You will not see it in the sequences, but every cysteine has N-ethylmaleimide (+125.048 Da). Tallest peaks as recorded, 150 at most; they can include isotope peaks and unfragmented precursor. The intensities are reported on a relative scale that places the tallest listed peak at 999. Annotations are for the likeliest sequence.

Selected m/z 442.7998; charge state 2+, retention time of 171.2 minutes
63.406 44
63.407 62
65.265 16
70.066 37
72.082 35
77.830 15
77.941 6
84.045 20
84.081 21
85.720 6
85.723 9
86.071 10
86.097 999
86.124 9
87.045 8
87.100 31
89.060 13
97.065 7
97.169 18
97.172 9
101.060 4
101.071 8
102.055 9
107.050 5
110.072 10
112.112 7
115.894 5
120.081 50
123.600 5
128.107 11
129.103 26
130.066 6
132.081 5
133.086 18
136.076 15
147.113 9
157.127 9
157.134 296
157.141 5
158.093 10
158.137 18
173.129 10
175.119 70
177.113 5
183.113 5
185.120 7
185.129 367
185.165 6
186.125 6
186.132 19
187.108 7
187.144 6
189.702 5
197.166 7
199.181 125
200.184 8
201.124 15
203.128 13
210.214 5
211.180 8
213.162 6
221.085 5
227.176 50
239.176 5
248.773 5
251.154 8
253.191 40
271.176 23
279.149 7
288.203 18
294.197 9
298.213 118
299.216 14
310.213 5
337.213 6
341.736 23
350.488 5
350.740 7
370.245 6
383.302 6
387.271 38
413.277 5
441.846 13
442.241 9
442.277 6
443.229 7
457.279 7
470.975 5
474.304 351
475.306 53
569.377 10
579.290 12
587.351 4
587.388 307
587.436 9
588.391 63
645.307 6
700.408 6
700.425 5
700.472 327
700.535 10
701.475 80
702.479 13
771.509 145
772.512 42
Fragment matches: 86.10 L/I immonium, 185.13 b2, 474.30 y4, 700.47 y6, 587.39 y5, 157.13 a2, 771.51 y7, 199.18 int LL-CO, 298.21 b3, 701.48 y6 isotope, 175.12 y1, 588.39 y5 isotope, 475.31 y4 isotope, 227.18 int LL, 772.51 y7 isotope, 387.27 y3, 72.08 V immonium, 87.10 L/I immonium isotope, 341.74 y6-H2O^2+, 271.18 y2-NH3, 186.13 b2 isotope, 288.20 y2, 158.14 a2 isotope, 201.12 int LS, 299.22 b3 isotope, 702.48 y6 2nd isotope, 173.13 int LS-CO, 158.09 y1-NH3, 569.38 y5-H2O, 294.20 y5^2+, 200.18 int LL-CO isotope, 457.28 y4-NH3, 350.74 y6^2+, 187.11 int SV, 370.25 y3-NH3, 185.17 int VL-CO, 213.16 int VL, 183.11 int LS-H2O, 413.28 int LLSV
Rank 1: LALLSVLR (confident, 99%)
Calculated mass: 883.5855 Da | Precursor mass error: -0.5 ppm | Explained intensity: 83% | Bonds covered: 7 of 7 | From protein: SD16537p (rictor, Q7YU91) | Taxon: Drosophila melanogaster | Precursor neutral mass: 883.585 Da

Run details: The sample analysed here came from Drosophila melanogaster. Sample details: strain: S2R+; material: cells; genotype: control knockdown (lacZ dsRNA). Proteins were proteolysed with trypsin. Which instrument and fragmentation? Q Exactive Plus and HCD.